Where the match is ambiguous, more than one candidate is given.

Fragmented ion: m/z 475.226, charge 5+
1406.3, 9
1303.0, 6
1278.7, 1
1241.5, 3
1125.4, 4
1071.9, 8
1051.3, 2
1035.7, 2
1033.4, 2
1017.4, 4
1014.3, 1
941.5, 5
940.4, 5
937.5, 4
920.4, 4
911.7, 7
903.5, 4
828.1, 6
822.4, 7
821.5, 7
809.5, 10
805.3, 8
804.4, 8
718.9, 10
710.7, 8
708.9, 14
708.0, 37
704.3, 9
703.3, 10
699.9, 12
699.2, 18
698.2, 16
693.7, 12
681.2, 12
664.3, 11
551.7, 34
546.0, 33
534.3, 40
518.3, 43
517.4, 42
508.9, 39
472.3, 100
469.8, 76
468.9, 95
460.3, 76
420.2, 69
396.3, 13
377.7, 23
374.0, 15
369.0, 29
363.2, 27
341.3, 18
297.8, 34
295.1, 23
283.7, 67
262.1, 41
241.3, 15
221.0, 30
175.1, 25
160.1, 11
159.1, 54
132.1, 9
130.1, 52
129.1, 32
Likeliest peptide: GNREHSKQPNEHHTWNGTSR
How sure: confident
Mods: none
Calculated mass: 2371.0914 Da
Matched intensity: 32%
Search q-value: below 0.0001
From protein: Membrane-associated guanylate kinase, WW and PDZ domain-containing protein 1 (Magi1, Q6RHR9)
Organism: Mus musculus
Observed mass: 2371.094 Da
Order not shown by the fragments: G1-H5, P9-H12
Marked peaks:
175.1  y1
262.1  y2
363.2  y3
420.2  y4
534.3  y5
821.5  y7
297.8  b5²⁺
681.2  b6
341.3  b6²⁺
809.5  b7
937.5  b8
708.0  b12²⁺
551.7  b14³⁺
703.3  y6-NH3
804.4  y7-NH3
940.4  y8-H2O
664.3  b6-NH3
396.3  b7-H2O²⁺
1017.4  b9-NH3
159.1  imm. W

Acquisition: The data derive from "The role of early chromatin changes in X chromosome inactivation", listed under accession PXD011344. The sample was sourced from Mus musculus. The study examines the order of chromatin and transcription changes during X chromosome loss of activity, induced by doxycycline-driven Xist expression in female mouse embryonic stem cells. To find HDAC3 interaction partners, anti-FLAG immunoprecipitations from endogenously 3xFLAG-tagged HDAC3 cells were compared with untagged parental cells by label-free mass spectrometry, in five replicates each. Conditions of this sample: strain: TX1072 female embryonic stem cell line or derived clone; material: embryonic stem cell nuclear extract; extract: anti-FLAG immunoprecipitation, on-bead digest. The proteins had been digested by trypsin. How were the spectra acquired? On Orbitrap Fusion, using HCD. Fragment tolerance: 0.5 m/z.